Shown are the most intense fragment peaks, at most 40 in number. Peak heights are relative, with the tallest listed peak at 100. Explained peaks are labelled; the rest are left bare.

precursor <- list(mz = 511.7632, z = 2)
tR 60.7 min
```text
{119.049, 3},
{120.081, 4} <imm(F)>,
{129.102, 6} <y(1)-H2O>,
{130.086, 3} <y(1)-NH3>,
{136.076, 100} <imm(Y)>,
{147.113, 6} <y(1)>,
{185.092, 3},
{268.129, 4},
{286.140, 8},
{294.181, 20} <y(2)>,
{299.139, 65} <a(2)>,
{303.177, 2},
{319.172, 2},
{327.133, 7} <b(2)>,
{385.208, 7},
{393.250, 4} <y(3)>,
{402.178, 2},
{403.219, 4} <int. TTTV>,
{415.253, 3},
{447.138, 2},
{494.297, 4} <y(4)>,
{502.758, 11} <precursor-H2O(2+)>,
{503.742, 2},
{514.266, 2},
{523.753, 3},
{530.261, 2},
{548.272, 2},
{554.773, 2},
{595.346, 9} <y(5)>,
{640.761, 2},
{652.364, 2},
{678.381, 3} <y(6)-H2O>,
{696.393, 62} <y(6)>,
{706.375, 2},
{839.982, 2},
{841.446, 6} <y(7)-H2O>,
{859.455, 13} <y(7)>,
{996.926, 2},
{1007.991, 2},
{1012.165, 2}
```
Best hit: YYTTTVFK
Match probability: 99%
Modifications: none | Elemental formula: C50H71N9O14 | Monoisotopic mass: 1021.5120 Da | Explained intensity: 84% | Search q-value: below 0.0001 | Residues whose order the peaks leave open: none

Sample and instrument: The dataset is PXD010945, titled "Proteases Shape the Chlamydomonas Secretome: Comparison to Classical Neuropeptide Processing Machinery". This one is from Chlamydomonas reinhardtii. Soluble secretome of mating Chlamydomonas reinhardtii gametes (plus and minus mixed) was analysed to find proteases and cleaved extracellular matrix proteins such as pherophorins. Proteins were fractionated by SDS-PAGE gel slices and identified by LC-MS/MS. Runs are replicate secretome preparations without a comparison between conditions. The sample: material: soluble secretome of mating gametes; extract: SDS-PAGE gel slice, tryptic digest. The peptides result from digestion with trypsin. MS instrument: Orbitrap Fusion.